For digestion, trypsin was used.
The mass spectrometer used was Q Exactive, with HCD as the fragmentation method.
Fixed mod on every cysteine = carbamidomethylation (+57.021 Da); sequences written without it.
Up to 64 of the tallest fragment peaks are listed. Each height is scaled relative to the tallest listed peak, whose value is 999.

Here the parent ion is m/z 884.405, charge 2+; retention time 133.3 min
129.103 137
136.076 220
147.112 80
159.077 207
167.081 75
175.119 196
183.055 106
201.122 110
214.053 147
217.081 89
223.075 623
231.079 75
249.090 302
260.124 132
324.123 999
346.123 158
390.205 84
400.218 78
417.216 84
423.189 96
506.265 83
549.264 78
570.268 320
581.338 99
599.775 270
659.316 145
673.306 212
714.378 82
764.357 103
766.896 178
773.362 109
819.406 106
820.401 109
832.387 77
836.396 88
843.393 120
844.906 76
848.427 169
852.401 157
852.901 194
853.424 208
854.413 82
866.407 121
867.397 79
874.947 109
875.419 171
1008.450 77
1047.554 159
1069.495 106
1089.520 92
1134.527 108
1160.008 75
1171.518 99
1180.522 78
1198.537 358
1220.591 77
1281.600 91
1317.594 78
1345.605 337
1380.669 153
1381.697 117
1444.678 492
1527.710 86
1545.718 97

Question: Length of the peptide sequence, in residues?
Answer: It contains 16 residues.

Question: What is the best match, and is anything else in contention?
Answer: TM[Oxidation]ALHPSVSEEFVTM[Oxidation]G (0.99)

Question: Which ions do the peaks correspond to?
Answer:
159.077	y2-CH4SO
201.122	VT internal
217.081	SE internal
223.075	y2
231.079	b2-H2O
249.090	b2
260.124	y3-CH4SO
324.123	y3
346.123	SEE internal
423.189	y4
570.268	b5
599.775	b11^2
673.306	b12^2
764.357	b14-H2O^2
773.362	b14^2
852.401	parent-CH4SO^2
852.901	parent-CH4SO^2 iso1
853.424	b8
1069.495	b10
1134.527	y11-CH4SO
1180.522	b11-H2O
1198.537	b11
1281.600	b12-CH4SO
1345.605	b12
1380.669	b13-CH4SO
1444.678	b13
1527.710	b14-H2O
1545.718	b14

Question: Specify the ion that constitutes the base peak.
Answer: You are looking at y3 at m/z 324.123, which corresponds to the last 3 residues (TMG), charge 1+.

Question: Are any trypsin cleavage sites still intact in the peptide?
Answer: Missed sites: 0.

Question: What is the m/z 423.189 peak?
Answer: m/z 423.189 is y4: the last 4 residues (VTMG), charge 1+.

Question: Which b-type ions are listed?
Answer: b2, b5, b8, b10, b11, b12, b13 and b14.